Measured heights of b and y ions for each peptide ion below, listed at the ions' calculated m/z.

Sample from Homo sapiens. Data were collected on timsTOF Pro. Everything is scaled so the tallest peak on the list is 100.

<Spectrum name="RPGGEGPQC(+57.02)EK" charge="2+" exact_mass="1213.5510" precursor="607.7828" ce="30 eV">
<mz>368.204 436.186 497.247 554.268 651.321 661.297 779.379 939.410 1058.457 1068.453</mz>
<abundance>100 64 75 67 36 50 34 34 12 25</abundance>
<annotation>"b4" "y3" "b5" "b6" "b7" "y5" "b8" "b9" "y10" "b10"</annotation>
</Spectrum>

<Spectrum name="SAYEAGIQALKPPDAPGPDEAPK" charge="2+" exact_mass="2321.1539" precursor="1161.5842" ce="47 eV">
<mz>244.166 315.203 444.245 451.182 579.241 656.325 692.325 713.346 810.399 820.384 881.436 891.421 996.463 1004.505 1093.516 1190.569 1318.664 1441.732 1502.785 1512.769 1666.844</mz>
<abundance>44 98 82 30 27 25 100 65 40 69 13 35 13 44 42 92 13 12 18 12 33</abundance>
<annotation>"y2" "y3" "y4" "b4" "b6" "y6" "b7" "y7" "y8" "b8" "y9" "b9" "y10" "b10" "y11" "y12" "y13" "b14" "y15" "b15" "b17"</annotation>
</Spectrum>

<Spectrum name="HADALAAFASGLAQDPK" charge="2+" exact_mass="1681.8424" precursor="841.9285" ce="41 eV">
<mz>209.103 244.166 324.130 359.193 395.167 487.251 508.251 558.288 579.289 650.326 671.372 728.394 797.394 815.426 868.431 886.463 955.463 1012.485 1033.531 1104.568 1125.569 1175.605 1196.606 1288.690 1324.664 1439.691 1474.754</mz>
<abundance>45 100 26 21 48 49 76 22 43 49 39 36 13 27 65 6 6 13 26 37 24 27 15 39 6 35 6</abundance>
<annotation>"b2" "y2" "b3" "y3" "b4" "y4" "b5" "y5" "b6" "b7" "y6" "y7" "b8" "y8" "b9" "y9" "b10" "b11" "y10" "y11" "b12" "y12" "b13" "y13" "b14" "b15" "y15"</annotation>
</Spectrum>